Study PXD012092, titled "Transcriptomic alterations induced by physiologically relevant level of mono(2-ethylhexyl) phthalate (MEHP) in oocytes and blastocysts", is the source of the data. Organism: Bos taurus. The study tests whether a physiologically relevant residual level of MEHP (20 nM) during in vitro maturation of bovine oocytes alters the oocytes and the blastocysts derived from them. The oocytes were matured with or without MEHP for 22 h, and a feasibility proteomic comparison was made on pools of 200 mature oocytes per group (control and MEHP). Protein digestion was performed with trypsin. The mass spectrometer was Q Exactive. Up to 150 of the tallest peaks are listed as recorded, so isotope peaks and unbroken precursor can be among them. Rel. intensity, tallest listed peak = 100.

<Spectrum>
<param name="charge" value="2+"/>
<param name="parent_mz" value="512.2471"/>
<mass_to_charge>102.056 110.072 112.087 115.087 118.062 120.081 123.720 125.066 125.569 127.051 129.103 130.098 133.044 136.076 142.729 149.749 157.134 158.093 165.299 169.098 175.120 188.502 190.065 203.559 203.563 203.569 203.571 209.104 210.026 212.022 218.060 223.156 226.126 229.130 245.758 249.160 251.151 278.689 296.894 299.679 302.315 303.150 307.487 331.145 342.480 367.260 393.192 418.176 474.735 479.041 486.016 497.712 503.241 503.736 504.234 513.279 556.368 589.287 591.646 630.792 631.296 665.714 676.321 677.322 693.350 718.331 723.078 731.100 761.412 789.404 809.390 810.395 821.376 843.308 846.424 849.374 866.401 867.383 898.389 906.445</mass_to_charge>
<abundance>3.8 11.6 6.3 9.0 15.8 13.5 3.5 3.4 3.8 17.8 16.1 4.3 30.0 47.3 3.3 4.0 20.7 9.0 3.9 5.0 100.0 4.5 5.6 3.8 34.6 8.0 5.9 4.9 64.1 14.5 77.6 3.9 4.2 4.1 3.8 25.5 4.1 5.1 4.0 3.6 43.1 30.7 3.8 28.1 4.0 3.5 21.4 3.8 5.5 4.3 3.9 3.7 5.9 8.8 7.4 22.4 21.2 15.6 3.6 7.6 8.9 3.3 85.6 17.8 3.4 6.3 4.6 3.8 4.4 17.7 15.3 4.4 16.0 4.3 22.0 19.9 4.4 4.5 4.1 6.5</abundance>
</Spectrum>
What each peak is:
| m/z | ion |
|---|---|
| 112.087 | immonium R-NH3 |
| 133.044 | a1 |
| 158.093 | y1-NH3 |
| 175.120 | y1 |
| 190.065 | a2 |
| 218.060 | b2 |
| 303.150 | a3 |
| 331.145 | b3 |
| 393.192 | y3 |
| 418.176 | b4 |
| 503.241 | p-H2O 2+ |
| 503.736 | p-NH3 2+ |
| 504.234 | p-NH3 2+ iso1 |
| 589.287 | y5-NH3 |
| 631.296 | b6 |
| 676.321 | y6-NH3 |
| 677.322 | y6-NH3 iso1 |
| 693.350 | y6 |
| 718.331 | b7 |
| 789.404 | y7-NH3 |
| 821.376 | a8 |
| 846.424 | y8-NH3 |
| 849.374 | b8 |
Leading candidate: C(+57.02)GISGRSMR (prob. 99%)
Chemical formula: C38H70N16O13S2 | Calculated monoisotopic mass: 1022.4750 Da | Precursor mass error: +4.6 ppm | Explained intensity: 49% | Backbone bonds with an ion: 6 of 8